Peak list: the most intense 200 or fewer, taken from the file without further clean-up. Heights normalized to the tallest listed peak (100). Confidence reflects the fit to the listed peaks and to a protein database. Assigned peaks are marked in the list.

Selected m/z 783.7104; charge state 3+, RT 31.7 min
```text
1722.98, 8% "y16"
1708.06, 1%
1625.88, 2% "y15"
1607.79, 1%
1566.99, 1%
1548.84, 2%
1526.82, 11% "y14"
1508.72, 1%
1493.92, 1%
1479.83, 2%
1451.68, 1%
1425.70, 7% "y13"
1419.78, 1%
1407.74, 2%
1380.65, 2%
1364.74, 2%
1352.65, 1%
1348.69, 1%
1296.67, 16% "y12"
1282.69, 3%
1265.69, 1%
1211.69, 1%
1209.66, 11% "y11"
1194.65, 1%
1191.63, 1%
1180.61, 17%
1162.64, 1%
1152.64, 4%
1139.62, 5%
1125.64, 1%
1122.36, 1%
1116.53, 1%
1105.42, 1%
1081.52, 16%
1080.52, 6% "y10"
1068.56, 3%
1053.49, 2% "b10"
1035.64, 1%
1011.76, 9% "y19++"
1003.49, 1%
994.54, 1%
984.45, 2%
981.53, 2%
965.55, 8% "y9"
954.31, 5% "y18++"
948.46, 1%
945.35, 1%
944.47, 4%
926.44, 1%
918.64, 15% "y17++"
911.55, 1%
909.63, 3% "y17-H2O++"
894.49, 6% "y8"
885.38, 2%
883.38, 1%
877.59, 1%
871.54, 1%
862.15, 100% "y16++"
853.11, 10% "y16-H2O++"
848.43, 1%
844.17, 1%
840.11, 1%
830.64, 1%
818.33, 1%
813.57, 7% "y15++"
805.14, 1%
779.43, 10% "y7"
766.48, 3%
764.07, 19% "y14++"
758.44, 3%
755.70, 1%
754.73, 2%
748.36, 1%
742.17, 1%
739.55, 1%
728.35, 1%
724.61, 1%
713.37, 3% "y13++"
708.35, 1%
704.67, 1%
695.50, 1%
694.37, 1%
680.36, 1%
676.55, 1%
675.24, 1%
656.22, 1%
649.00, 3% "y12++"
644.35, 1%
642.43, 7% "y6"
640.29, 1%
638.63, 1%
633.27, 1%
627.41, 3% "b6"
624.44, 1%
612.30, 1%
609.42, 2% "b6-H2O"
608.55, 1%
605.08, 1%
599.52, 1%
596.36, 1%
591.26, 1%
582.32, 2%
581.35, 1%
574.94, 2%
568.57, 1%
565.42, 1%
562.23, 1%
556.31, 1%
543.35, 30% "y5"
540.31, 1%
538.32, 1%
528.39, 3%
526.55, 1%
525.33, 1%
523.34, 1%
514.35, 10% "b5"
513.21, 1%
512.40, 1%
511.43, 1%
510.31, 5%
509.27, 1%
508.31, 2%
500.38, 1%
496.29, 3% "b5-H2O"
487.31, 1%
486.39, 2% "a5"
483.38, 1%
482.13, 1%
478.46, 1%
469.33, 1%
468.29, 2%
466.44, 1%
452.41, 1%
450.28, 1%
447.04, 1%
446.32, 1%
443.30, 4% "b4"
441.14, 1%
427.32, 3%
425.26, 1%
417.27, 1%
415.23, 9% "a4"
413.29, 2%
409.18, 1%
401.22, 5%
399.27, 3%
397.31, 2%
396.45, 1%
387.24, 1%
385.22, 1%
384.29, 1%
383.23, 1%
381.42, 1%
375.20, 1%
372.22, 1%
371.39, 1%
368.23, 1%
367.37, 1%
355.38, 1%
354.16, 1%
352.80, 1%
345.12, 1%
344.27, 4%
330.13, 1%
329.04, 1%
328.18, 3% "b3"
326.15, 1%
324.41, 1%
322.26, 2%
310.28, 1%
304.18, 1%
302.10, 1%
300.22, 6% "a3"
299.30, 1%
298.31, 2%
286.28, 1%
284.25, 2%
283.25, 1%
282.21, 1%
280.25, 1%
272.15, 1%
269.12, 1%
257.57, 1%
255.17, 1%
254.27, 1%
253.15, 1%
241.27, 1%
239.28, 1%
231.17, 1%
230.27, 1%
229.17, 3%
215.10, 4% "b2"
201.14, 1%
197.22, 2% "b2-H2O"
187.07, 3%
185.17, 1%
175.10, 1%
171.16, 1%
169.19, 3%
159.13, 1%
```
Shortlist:
#1 VDIDALPVTESEDADHVPAAER, 0.99
Mods: none; Calculated monoisotopic mass: 2348.1132 Da; Mass error: -1.6 ppm

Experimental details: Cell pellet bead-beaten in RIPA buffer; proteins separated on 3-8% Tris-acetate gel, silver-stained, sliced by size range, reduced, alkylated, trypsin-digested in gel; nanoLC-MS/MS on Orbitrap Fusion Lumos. The sample: run type: fraction series; organism: Candidatus Nanohaloarchaeum antarcticus with Halorubrum lacusprofundi (enrichment co-culture); material: cells (whole cell protein extract); extract: SDS-PAGE gel slice, in-gel trypsin digest; fraction: gel slice 175-315 kDa. Digestion enzyme: trypsin. Instrument used: Orbitrap Fusion Lumos. Fragment m/z values are accurate only to about 0.5.